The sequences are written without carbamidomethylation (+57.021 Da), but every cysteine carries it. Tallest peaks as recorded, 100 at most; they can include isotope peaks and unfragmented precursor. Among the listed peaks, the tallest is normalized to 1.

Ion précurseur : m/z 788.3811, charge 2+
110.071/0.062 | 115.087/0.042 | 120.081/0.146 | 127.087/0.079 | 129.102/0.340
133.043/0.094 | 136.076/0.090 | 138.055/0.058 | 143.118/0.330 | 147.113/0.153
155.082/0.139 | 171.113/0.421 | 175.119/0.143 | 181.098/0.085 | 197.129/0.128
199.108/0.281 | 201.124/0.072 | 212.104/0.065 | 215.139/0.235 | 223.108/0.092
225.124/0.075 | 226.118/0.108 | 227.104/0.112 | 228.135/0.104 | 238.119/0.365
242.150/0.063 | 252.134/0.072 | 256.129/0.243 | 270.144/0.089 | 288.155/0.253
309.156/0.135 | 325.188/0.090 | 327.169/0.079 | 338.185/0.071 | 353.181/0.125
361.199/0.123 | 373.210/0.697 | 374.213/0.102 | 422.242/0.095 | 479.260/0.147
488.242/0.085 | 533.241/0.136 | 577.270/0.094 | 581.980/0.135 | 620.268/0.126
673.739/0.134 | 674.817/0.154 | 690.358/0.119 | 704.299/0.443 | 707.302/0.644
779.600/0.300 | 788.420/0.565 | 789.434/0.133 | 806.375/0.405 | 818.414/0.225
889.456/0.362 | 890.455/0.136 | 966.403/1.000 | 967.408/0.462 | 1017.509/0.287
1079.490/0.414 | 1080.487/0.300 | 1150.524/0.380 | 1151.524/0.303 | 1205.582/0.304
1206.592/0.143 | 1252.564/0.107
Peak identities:
y(1) +K: 147.113
y(3) +PE: 373.210
y(4) +C: 533.241
y(5) +S: 620.268
y(6) +S: 707.302
y(7) +V: 806.375
y(8) +C: 966.403
y(9) +L: 1079.490
y(10) +A: 1150.524
y(12)^2 +PT: 674.817
b(2) +GL: 171.113
b(3) +G: 228.135
b(4) +P: 325.188
y(1)-H2O: 129.102
b(6)-H2O: 479.260
a(2): 143.118
internal GP-CO: 127.087
internal GP: 155.082
internal PT-H2O: 181.098
internal PT: 199.108
internal PE: 227.104
internal GPT-H2O: 238.119
internal PTA-H2O: 252.134
internal GPT: 256.129
internal PTA: 270.144
internal GPTA: 327.169
immonium C(cam): 133.043
y(3) 13C: 374.213
y(8) 13C: 967.408
y(9) 13C: 1080.487
y(10) 13C: 1151.524
Leading candidate: GLGPTALCVSSCPEK (99%)
Mods: only the fixed ones
Elemental formula: C65H110N18O23S2
Matched intensity: 59%
Bonds covered: 12 of 14
Source protein: Choline transporter-like protein 3 (Slc44a3, Q921V7)
Neutral mass: 1574.748 Da
Order not shown by the fragments: G1-L2, P13-E14

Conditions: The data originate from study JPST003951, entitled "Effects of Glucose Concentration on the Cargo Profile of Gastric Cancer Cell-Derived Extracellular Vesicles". Organism of origin: Mus musculus. Conditions of this sample: strain: GAN-KP gastric cancer cells; material: extracellular vesicles from conditioned medium. For digestion, trypsin was used. Spectrometer: Q Exactive.